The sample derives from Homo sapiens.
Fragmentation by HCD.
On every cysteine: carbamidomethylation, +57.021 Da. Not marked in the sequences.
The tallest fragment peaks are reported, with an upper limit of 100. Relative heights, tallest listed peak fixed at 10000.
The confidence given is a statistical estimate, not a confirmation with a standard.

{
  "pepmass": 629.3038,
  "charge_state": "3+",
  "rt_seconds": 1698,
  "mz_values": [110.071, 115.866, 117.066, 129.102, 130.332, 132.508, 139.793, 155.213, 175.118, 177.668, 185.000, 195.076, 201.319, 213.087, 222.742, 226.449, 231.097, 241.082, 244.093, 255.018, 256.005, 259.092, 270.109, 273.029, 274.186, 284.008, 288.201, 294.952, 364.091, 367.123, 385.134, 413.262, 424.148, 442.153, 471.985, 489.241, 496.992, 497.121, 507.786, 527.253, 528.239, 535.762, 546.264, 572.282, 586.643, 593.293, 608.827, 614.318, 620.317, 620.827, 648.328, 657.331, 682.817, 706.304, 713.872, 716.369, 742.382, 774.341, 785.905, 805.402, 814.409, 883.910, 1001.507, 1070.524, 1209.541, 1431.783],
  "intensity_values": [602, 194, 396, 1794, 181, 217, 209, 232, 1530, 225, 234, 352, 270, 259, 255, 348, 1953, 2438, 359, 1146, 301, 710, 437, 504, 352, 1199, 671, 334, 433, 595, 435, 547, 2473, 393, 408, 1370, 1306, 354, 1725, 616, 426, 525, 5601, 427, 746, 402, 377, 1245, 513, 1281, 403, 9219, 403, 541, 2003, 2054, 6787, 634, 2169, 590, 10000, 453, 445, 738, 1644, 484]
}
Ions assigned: [(175.118, "y(1)"), (231.097, "a(2)"), (241.082, "b(2)-H2O"), (259.092, "b(2)"), (385.134, "b(4)-H2O"), (442.153, "b(5)-H2O"), (489.241, "y(4)"), (527.253, "y(11)-NH3²⁺"), (535.762, "y(11)²⁺"), (546.264, "y(5)"), (648.328, "y(13)-H2O²⁺"), (657.331, "y(13)²⁺"), (713.872, "y(14)²⁺"), (716.369, "y(7)"), (742.382, "y(15)²⁺"), (785.905, "y(16)²⁺"), (805.402, "y(17)-H2O²⁺"), (814.409, "y(17)²⁺"), (1070.524, "y(11)"), (1209.541, "b(13)-H2O")]
Candidate: EEGSGLSRPGEAGLGGQER
Match confidence: 99%
Monoisotopic mass: 1884.8926 Da
Explained intensity: 65%
Protein match: Zinc finger protein 219 (ZNF219, Q9P2Y4)
Residues: 704-722
Species: Homo sapiens